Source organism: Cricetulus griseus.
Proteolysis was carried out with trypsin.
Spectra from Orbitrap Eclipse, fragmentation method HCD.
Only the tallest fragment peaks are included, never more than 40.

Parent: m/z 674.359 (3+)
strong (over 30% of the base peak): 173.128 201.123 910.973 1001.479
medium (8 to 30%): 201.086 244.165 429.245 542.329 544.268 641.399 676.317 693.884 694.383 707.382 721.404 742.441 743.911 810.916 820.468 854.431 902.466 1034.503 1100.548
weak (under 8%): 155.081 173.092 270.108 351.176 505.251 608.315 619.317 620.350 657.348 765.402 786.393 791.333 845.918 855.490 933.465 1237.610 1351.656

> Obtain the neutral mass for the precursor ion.
A neutral mass of 2020.055 Da follows from (m/z − 1.00728) × 3.

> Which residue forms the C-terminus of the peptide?
R, arginine.

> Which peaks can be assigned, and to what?
m/z 676.317: y5
m/z 1001.479: y8 +PLD
m/z 1100.548: y9 +V
m/z 1237.610: y10 +H
m/z 1351.656: y11 +N
m/z 810.916: y14^2+ +GLV
m/z 854.431: y15^2+ +S
m/z 910.973: y16^2+ +I
m/z 201.123: b2 +TV
m/z 845.918: y15-17^2+
m/z 902.466: y16-17^2+
m/z 173.128: a2
m/z 351.176: internal VNH

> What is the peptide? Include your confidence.
  TVISGLVNHVPLDQMQNR - very high

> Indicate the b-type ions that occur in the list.
b2.